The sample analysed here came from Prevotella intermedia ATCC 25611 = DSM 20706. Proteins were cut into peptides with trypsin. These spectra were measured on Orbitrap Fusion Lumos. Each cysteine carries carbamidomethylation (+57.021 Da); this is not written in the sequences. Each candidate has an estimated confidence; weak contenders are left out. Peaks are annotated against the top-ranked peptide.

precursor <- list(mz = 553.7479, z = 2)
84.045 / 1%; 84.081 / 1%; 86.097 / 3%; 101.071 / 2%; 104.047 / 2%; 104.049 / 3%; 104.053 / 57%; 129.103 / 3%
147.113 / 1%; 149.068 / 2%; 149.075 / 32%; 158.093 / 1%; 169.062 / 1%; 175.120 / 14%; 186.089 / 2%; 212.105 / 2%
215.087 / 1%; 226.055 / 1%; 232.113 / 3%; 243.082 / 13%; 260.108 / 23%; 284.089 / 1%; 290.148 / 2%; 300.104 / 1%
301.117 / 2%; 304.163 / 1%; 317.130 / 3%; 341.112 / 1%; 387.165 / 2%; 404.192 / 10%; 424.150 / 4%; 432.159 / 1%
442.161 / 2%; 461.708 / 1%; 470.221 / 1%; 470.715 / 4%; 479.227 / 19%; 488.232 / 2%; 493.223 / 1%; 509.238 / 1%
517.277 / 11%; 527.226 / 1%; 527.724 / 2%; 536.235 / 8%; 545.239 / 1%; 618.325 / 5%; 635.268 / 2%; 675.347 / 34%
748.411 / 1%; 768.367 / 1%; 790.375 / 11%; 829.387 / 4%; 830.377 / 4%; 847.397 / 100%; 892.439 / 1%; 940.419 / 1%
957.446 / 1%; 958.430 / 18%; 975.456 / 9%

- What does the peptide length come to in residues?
  Length: 10 residues.

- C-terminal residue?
  Arginine, symbol R.

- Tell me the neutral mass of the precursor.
  From (m/z − 1.00728) × 2 we get 1105.481 Da.

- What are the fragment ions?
  Q-NH3 immonium	84.05
L/I immonium	86.10
Q immonium	101.07
M immonium	104.05
y1-NH3	158.09
y1	175.12
internal QG	186.09
a2	232.11
b2-NH3	243.08
b2	260.11
y2	290.15
b3-NH3	300.10
internal QGN[Deamidated]	301.12
b3	317.13
y3-NH3	387.17
y3	404.19
b4	432.16
y9-H2O++	479.23
y9++	488.23
y4	517.28
precursor-NH3++	545.24
y5	618.33
y6	675.35
y7	790.38
y8-H2O	829.39
y8-NH3	830.38
y8	847.40
y9-H2O	957.45
y9-NH3	958.43
y9	975.46

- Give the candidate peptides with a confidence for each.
  1. MQGN[Deamidated]GTINDR [firm, 99%]

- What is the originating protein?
  Putative auto-transporter adhesin head GIN domain-containing protein (CTI16_11825, A0AAJ3V8M7), residues 229 to 238.

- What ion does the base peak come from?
  The m/z 847.397 peak is y8, meaning the last 8 residues (GNGTINDR), charge 1+.

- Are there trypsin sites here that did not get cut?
  Missed cleavages: none.

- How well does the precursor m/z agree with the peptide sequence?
  We calculate m/z 553.7484, so the error is -0.9 ppm.